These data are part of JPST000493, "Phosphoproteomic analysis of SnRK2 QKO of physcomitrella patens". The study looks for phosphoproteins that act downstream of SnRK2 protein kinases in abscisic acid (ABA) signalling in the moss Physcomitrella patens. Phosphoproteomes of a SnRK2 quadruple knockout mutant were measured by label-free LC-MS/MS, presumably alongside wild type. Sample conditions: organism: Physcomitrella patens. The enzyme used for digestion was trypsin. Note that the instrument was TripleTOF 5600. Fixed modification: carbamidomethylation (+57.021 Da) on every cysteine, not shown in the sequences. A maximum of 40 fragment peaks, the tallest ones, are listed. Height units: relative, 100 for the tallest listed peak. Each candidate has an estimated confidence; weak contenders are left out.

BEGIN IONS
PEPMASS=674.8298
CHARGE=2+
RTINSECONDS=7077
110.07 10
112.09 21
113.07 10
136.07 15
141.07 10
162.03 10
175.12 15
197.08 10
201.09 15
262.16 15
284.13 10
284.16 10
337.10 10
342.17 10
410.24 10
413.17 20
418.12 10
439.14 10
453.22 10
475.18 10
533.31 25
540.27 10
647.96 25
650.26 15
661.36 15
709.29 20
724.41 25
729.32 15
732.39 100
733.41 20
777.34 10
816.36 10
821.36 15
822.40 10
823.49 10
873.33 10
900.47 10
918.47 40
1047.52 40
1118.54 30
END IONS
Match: ETAEWAQGTISR
Conf.: 99%
Chemical formula: C57H89N17O21; Share of listed intensity explained: 47%
Assigned peaks: 175.12 -> y1, 201.09 -> AE internal, 284.13 -> b3-H2O, 413.17 -> b4-H2O, 533.31 -> y5, 661.36 -> y6, 732.39 -> y7, 816.36 -> b7, 900.47 -> y8-H2O, 918.47 -> y8, 1047.52 -> y9, 1118.54 -> y10